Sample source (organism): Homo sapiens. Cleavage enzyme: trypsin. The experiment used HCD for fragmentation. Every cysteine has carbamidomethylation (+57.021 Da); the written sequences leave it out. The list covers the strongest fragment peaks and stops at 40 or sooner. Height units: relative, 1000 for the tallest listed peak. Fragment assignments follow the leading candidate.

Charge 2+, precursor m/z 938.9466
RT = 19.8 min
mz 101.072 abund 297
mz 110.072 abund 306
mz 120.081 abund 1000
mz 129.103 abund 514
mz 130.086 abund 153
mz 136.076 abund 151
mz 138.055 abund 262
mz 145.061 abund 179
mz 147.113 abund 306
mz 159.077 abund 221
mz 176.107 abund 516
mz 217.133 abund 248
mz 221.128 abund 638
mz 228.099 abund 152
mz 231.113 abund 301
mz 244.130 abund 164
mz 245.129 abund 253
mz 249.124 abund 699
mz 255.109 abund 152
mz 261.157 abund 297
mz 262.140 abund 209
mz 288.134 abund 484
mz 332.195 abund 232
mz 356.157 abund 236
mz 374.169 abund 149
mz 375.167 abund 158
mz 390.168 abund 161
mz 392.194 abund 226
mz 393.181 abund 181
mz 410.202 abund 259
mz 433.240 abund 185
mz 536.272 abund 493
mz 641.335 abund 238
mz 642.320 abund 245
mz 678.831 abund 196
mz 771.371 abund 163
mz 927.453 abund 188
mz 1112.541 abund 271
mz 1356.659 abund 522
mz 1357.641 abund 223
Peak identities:
  120.081 imm F
  249.124 b2
  221.128 a2
  1356.659 y13
  129.103 y1-H2O
  288.134 b3-H2O
  110.072 imm H
  147.113 y1
  231.113 b2-H2O
  101.072 imm Q
  1112.541 y11
  245.129 internal PF
  217.133 internal PF-CO
  642.320 y6
  159.077 internal TG
  262.140 y2
  678.831 y13 2+
  927.453 y9
  393.181 b4
  145.061 internal GS
  244.130 y2-H2O
  771.371 y7
  375.167 b4-H2O
  130.086 y1-NH3
  374.169 internal TGSQ
Rank 1: FTGSQPFGQGVEHATAN(+0.98)K
Conf.: 0.75
Competing matches: FTGSQPFGQ(+0.98)GVEHATANK (confidence 0.20)
From protein: Thrombospondin-1 (THBS1, P07996); Location: 624-641; Taxon: Homo sapiens; Precursor neutral mass: 1875.879 Da